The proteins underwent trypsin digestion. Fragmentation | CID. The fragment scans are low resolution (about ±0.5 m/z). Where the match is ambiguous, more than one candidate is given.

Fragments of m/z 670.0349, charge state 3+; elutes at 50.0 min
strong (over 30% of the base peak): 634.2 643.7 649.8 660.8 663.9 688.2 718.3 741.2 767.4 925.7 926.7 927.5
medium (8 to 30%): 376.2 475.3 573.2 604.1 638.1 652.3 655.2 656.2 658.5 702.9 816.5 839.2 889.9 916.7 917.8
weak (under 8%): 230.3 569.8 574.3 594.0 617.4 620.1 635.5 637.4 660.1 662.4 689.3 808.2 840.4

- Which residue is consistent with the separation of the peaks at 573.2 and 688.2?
  Measured gap 115.0 versus residue mass 115.0: a match to aspartate (D).

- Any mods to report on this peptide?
  Yes, namely a TMT 6/10/11-plex tag on the N-terminus and a TMT 6/10/11-plex tag on K12.

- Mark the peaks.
  376.2 is y1 +K(+229.16); 475.3 is y2 +V; 604.1 is y3 +E; 741.2 is y4 +H; 660.8 is y8^2+; 718.3 is y9^2+ +D; 839.2 is y11^2+ +LE; 573.2 is b3 +(+229.16)-TLE; 688.2 is b4 +D; 569.8 is b7^2+ +RFF; 634.2 is b8^2+ +E; 702.9 is b9^2+ +H; 767.4 is b10^2+ +E; 652.3 is y8-NH3^2+ or y8-H2O^2+; 663.9 is precursor-H2O^3+; 574.3 is b3 13C; 689.3 is b4 13C

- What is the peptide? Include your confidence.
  {"(+229.16)-TLEDRFFEHEVK(+229.16)": "firm"}

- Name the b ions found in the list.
  b3, b4, b7, b8, b9 and b10.

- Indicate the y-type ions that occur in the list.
  y1, y2, y3, y4, y8, y9 and y11.